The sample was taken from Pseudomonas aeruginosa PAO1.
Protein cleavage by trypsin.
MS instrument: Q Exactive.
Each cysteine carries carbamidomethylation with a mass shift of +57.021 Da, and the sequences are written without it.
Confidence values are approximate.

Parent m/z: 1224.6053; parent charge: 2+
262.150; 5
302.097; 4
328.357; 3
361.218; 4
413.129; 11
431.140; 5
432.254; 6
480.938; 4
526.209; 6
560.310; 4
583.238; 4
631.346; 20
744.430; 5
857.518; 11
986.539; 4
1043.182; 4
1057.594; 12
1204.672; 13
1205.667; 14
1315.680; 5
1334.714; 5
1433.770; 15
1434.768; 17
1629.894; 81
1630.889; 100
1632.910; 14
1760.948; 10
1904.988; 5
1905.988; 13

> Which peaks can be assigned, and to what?
262.150 -> y2+ +SR, 361.218 -> y3+ +V, 432.254 -> y4+ +A, 560.310 -> y5+ +Q, 631.346 -> y6+ +A, 744.430 -> y7+ +L, 857.518 -> y8+ +L, 1057.594 -> y10+ +AE, 1204.672 -> y11+ +F, 1433.770 -> y13+ +TQ, 1629.894 -> y15+ +PV, 1760.948 -> y16+ +M, 1904.988 -> y18+ +GS, 431.140 -> b4+, 1315.680 -> y12-NH3+, 413.129 -> b4-H2O+, 526.209 -> b5-H2O+, 583.238 -> b6-H2O+, 302.097 -> int GED, 1205.667 -> y11+ iso1, 1434.768 -> y13+ iso1, 1630.889 -> y15+ iso1

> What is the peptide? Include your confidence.
EGEDLGSMPVTQFAELLAQAVSR
Probability correct: 99%
Other candidates: none found

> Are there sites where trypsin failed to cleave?
None were missed.

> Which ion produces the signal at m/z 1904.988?
m/z 1904.988 is identified as y18+, representing the last 18 residues (GSMPVTQFAELLAQAVSR), charge 1+.